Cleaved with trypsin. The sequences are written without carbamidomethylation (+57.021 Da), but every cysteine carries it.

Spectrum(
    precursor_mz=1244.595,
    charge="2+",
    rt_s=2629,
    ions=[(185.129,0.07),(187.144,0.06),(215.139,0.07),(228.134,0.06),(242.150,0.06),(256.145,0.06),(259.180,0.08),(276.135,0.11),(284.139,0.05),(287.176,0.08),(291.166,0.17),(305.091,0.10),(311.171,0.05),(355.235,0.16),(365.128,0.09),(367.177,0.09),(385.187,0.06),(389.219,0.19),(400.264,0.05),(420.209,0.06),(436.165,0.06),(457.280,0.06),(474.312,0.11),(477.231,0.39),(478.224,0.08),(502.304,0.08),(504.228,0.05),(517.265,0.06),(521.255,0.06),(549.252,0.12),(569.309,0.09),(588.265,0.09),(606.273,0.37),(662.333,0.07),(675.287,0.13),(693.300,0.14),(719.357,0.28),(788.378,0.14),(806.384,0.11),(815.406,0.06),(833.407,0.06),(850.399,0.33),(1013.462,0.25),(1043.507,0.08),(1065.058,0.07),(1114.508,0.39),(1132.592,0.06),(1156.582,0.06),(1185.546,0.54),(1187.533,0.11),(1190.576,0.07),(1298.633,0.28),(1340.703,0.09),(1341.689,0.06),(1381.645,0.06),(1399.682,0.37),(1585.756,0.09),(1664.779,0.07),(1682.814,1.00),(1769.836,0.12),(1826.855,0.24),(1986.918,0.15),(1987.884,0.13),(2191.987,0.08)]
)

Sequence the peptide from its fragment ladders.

At charge 2+, a precursor m/z of 1244.595 gives a neutral mass of 2487.175 Da.

y ions: C-terminus first, starting mass water plus a proton (19.018):
y 291.166: +272.148 = a gap, not read here
y 420.209: +129.043 = E
y 477.231: +57.022 = G
y 606.273: +129.042 = E
y 850.399: +244.126 = a gap that could be F + P, or L/I + M
y 1013.462: +163.063 = Y
y 1114.508: +101.046 = T
y 1185.546: +71.038 = A
y 1298.633: +113.087 = L/I
y 1399.682: +101.049 = T
y 1585.756: +186.074 = W
y 1682.814: +97.058 = P
y 1826.855: +144.041 = a gap that could be G + S
What is left from the last y ion to MH+: 661.33 = a gap, not read here

In the b series, reading runs from the N-terminus and begins at a proton (1.007):
b2 185.129: +184.122 = a gap that could be A + L/I
b4 355.235: +170.106 = a gap that could be A + V, or G + L/I
b5 502.304: +147.069 = F
b6 662.333: +160.029 = C(+57.02)
b7 719.357: +57.024 = G
b8 806.384: +87.027 = S
b 1190.576: +384.192 = a gap, not read here
b 1769.836: +579.260 = a gap, not read here

Given the precursor mass, the b ion at 1769.836 and the y ion at 850.399 break bonds that are 131.04 apart: M
Given the precursor mass, the b ion at 1769.836 and the y ion at 606.273 break bonds that are 113.08 apart: L/I

Combined: (184.122 Da)(170.106 Da)FCGSPWTLATYMLEGE(272.148 Da). These steps give only the mass of each gap. L is written for L/I.

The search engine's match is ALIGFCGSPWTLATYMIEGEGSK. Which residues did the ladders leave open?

Gap 184.122 -> AL (184.121)
Gap 170.106 -> IG (170.106)
Gap 272.148 -> GSK (272.148)
The peptide's calculated mass is 2487.181 Da.

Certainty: high
Ion assignments: 291.166 y3; 420.209 y4; 477.231 y5; 606.273 y6; 850.399 y8; 1013.462 y9; 1114.508 y10; 1185.546 y11; 1298.633 y12; 1399.682 y13; 1585.756 y14; 1682.814 y15; 1826.855 y17; 185.129 b2; 355.235 b4; 502.304 b5; 662.333 b6; 719.357 b7; 806.384 b8; 1190.576 b11; 1769.836 b16; 588.265 y6-H2O; 788.378 b8-H2O; 187.144 internal TL-CO; 215.139 internal TL; 256.145 internal PW-CO; 284.139 internal PW; 305.091 internal CGS; 365.128 internal GFC; 367.177 internal PWT-H2O; 385.187 internal PWT; 569.309 internal PWTLA